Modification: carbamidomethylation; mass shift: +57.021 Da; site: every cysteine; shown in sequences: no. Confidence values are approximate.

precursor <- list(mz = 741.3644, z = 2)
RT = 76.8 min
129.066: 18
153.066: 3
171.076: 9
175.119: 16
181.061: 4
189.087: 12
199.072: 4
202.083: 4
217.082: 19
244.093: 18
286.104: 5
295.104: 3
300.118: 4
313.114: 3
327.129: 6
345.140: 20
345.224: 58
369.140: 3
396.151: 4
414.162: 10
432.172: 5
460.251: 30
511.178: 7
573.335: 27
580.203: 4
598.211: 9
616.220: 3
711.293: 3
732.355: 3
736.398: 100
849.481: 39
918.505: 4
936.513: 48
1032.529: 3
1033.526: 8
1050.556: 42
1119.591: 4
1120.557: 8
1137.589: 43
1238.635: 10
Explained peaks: 175.12 -> y1 +R, 345.22 -> y3 +GI, 460.25 -> y4 +D, 573.34 -> y5 +I, 736.40 -> y6 +Y, 849.48 -> y7 +I, 936.51 -> y8 +S, 1050.56 -> y9 +N, 1137.59 -> y10 +S, 1238.64 -> y11 +T, 129.07 -> b2 +GA, 244.09 -> b3 +D, 345.14 -> b4 +T, 432.17 -> b5 +S, 918.51 -> y8-H2O, 1033.53 -> y9-NH3, 1120.56 -> y10-NH3, 327.13 -> b4-H2O, 414.16 -> b5-H2O, 616.22 -> b7-NH3, 732.36 -> precursor-H2O++, 171.08 -> int(TS-H2O), 189.09 -> int(TS), 199.07 -> int(DT-H2O), 202.08 -> int(SN), 217.08 -> int(DT)
ID: GADTSNSIYIDGIR
How sure: 0.99
Precursor mass error: -1.0 ppm
Explained intensity: 90%
Bond coverage: 11 of 13
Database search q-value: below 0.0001
Protein: Catecholate siderophore receptor Fiu (fiu, Q8X7W7)
Organism: Escherichia coli
Stretches of unproven order: G1-A2, G12-I13

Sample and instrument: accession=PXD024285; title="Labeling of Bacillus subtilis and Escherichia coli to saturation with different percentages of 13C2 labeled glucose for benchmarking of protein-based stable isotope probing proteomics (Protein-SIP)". Species listed for the study: Escherichia coli and Bacillus subtilis subsp. subtilis 6051-HGW. Benchmark for protein-based stable isotope probing: Escherichia coli and Bacillus subtilis pure cultures were grown to saturation labeling with glucose in which 0 to 10% was replaced by single-carbon labeled 13C2 glucose (eight levels, triplicate cultures). Proteomes were measured to test algorithms estimating 13C content of peptides. Enzymatic digestion was performed using trypsin. Measured on Q Exactive Plus (HCD).